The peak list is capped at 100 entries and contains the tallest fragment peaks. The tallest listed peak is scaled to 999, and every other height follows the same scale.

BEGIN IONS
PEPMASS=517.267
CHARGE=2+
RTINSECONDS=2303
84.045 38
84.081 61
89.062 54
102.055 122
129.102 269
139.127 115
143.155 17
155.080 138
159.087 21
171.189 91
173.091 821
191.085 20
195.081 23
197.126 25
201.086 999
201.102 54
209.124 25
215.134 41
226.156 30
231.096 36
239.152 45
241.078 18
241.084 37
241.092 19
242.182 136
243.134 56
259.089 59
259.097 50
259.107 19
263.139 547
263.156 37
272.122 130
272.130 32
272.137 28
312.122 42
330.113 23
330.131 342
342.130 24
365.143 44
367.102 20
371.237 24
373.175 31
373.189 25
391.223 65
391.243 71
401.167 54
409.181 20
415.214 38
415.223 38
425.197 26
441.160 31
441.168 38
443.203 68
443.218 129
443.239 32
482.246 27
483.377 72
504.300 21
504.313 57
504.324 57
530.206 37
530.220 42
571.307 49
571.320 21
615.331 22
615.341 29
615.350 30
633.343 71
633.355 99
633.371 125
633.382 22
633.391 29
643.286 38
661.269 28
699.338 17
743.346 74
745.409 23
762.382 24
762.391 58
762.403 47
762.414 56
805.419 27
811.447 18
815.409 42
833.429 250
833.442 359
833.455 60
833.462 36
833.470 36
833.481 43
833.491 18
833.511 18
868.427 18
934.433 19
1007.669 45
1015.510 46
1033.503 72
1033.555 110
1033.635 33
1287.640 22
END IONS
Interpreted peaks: y2 263.139 | y4 504.313 | y5 633.355 | y6 762.403 | y7 833.442 | b2 201.086 | b3 272.122 | b4 401.167 | b5 530.206 | b6 643.286 | b8 868.427 | y5-H2O 615.350 | y6-NH3++ 373.189 | y7-H2O 815.409 | a2 173.091 | int. EE-CO 231.096 | int. EE-H2O 241.078 | int. EL 243.134 | int. EE 259.089 | imm(E-H2O) 84.045 | imm(K-NH3) 84.081 | imm(E) 102.055
Rank 1: AEAEELKPF (0.99)
Theoretical neutral mass: 1032.5128 Da
Explained intensity: 47%
Bond coverage: 7 of 8
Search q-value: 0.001
Species: Homo sapiens
Observed mass: 1032.519 Da
Order not fixed by the main ion series: A1-E2

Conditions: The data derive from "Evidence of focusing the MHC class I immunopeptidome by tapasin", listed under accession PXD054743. Organism: Homo sapiens. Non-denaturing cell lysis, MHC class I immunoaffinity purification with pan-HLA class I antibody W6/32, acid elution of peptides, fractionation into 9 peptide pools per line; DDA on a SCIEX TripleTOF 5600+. Conditions of this sample: strain: LCL 721.220; material: B-lymphoblast cell line; genotype: HLA-B*44:02 with tapasin; extract: MHC class I immunoaffinity purified peptides, acid eluted; fraction: 6. No enzymatic digestion preceded the measurement of these peptides. Instrument = TripleTOF 5600.